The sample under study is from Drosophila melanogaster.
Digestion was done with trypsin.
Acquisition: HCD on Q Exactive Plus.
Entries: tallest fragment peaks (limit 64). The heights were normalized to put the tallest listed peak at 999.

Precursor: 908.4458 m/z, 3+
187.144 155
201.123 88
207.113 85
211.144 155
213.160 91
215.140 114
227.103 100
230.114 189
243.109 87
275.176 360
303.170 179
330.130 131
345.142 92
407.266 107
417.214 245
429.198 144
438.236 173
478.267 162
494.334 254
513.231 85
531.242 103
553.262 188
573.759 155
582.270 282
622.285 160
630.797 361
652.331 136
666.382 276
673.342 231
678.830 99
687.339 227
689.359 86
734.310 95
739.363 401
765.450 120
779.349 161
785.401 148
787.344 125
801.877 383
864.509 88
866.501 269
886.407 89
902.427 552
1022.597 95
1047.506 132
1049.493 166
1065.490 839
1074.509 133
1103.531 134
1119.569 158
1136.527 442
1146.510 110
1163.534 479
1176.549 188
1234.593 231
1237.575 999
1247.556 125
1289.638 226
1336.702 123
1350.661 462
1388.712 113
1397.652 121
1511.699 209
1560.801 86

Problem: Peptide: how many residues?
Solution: It has 23 residues.

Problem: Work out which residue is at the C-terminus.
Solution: Lysine, symbol K.

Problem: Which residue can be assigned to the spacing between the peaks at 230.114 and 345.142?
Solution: The residue mass of aspartate (D) is 115.027, which matches the gap of 115.028.

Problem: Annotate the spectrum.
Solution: 187.144 is int. IT-CO | 211.144 is int. PL | 215.140 is int. IT | 230.114 is b2 | 243.109 is int. QN | 345.142 is b3 | 438.236 is y3 | 513.231 is b5-H2O | 531.242 is b5 | 553.262 is y4 | 573.759 is b10-NH3²⁺ | 582.270 is b10²⁺ | 622.285 is b11-NH3²⁺ | 630.797 is b11²⁺ | 652.331 is y5 | 678.830 is b12-NH3²⁺ | 687.339 is b12²⁺ | 739.363 is y6 | 785.401 is b14-H2O²⁺ | 902.427 is y7 | 1049.493 is b9 | 1065.490 is y8 | 1136.527 is y9 | 1146.510 is b10-NH3 | 1163.534 is b10 | 1237.575 is y10 | 1350.661 is y11 | 1560.801 is y13

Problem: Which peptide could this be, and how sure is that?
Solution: TQDSVKDFQNPLITAYYSVDYQK 99%